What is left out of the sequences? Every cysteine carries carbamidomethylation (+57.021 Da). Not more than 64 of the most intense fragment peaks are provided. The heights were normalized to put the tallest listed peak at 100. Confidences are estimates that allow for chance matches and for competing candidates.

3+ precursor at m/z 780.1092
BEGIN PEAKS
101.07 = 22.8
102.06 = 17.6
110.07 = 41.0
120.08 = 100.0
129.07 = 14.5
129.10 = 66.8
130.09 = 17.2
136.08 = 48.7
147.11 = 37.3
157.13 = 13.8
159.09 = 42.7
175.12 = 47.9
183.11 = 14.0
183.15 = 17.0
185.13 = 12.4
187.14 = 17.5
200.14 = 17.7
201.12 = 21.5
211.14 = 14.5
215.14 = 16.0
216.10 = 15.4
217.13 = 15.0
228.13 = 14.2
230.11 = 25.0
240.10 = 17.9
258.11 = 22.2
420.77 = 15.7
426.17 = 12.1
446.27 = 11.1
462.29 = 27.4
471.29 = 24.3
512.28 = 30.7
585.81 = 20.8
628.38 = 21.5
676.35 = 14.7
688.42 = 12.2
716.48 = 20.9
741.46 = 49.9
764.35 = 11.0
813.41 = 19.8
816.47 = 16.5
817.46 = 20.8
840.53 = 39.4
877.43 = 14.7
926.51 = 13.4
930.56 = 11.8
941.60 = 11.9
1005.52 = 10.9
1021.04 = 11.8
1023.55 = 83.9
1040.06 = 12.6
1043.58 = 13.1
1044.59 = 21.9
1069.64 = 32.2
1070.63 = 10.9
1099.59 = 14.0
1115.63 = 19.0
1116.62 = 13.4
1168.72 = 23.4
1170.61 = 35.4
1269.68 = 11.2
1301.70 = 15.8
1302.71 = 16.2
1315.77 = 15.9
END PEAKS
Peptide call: RLLTSGIVTQVFPLHDTEALK
Estimated confidence: almost certain, 99%
Could also be: none
Modified residues: none; Share of listed intensity explained: 66%; Cleavages seen: 12 of 20; Protein: Anoctamin-10 (Ano10, Q8BH79); Protein positions: 160-180
Annotated peaks:
BEGIN PEAKS
101.07 = 22.8 = Q immonium
102.06 = 17.6 = E immonium
110.07 = 41.0 = H immonium
120.08 = 100.0 = F immonium
129.07 = 14.5 = ?
129.10 = 66.8 = y1-H2O
130.09 = 17.2 = y1-NH3
136.08 = 48.7 = ?
147.11 = 37.3 = y1
157.13 = 13.8 = int AL-CO
159.09 = 42.7 = ?
175.12 = 47.9 = ?
183.11 = 14.0 = int VT-H2O
183.15 = 17.0 = int PL-CO
185.13 = 12.4 = int AL
187.14 = 17.5 = int LT-CO
200.14 = 17.7 = int QV-CO
201.12 = 21.5 = int VT
211.14 = 14.5 = int PL
215.14 = 16.0 = int LT
216.10 = 15.4 = ?
217.13 = 15.0 = ?
228.13 = 14.2 = int QV
230.11 = 25.0 = int TQ
240.10 = 17.9 = ?
258.11 = 22.2 = ?
420.77 = 15.7 = b8 2+
426.17 = 12.1 = ?
446.27 = 11.1 = ?
462.29 = 27.4 = b9-H2O 2+
471.29 = 24.3 = b9 2+
512.28 = 30.7 = y9 2+
585.81 = 20.8 = y10 2+
628.38 = 21.5 = b6
676.35 = 14.7 = y6
688.42 = 12.2 = ?
716.48 = 20.9 = ?
741.46 = 49.9 = b7
764.35 = 11.0 = ?
813.41 = 19.8 = y7
816.47 = 16.5 = ?
817.46 = 20.8 = ?
840.53 = 39.4 = b8
877.43 = 14.7 = ?
926.51 = 13.4 = y8
930.56 = 11.8 = ?
941.60 = 11.9 = ?
1005.52 = 10.9 = y9-H2O
1021.04 = 11.8 = ?
1023.55 = 83.9 = y9
1040.06 = 12.6 = b19 2+
1043.58 = 13.1 = ?
1044.59 = 21.9 = ?
1069.64 = 32.2 = b10
1070.63 = 10.9 = ?
1099.59 = 14.0 = ?
1115.63 = 19.0 = ?
1116.62 = 13.4 = ?
1168.72 = 23.4 = b11
1170.61 = 35.4 = y10
1269.68 = 11.2 = y11
1301.70 = 15.8 = ?
1302.71 = 16.2 = ?
1315.77 = 15.9 = b12
END PEAKS

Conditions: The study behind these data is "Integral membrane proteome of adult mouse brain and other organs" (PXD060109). Taxonomy: Mus musculus. Recorded for this sample: genotype: wild type; material: lung; extract: integral membrane fraction (carbonate-extracted); time: adult. Proteins were cut into peptides with trypsin.